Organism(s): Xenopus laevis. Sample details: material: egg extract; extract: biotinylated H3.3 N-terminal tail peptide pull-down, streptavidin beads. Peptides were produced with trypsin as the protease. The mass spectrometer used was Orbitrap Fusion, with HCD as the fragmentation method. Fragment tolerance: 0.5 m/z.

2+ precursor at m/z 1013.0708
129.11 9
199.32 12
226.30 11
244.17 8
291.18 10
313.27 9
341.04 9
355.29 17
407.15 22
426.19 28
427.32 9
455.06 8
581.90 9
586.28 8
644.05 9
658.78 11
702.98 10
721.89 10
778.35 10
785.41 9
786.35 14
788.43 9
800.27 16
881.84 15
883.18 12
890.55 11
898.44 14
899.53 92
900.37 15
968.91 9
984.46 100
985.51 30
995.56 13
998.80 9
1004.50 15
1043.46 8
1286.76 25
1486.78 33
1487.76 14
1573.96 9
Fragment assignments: {"y1-H2O": 129.11, "a2": 199.32, "b3": 355.29, "b4": 426.19, "b4 isotope": 427.32, "y11++": 644.05, "y9": 1043.46, "y11": 1286.76, "y13": 1486.78, "y13 isotope": 1487.76}
Proposed peptides:
- IIQAISLNENVQLNKAEK 0.90
Modifications: none
Elemental formula: C88H153N25O29
Precursor mass error: +0.2 ppm
Intensity explained: 24%
Cleavages seen: 5 of 17
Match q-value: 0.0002
Neutral mass: 2024.127 Da
Order taken from the database: I1-Q3, S6-L7, N8-E9, N10-K18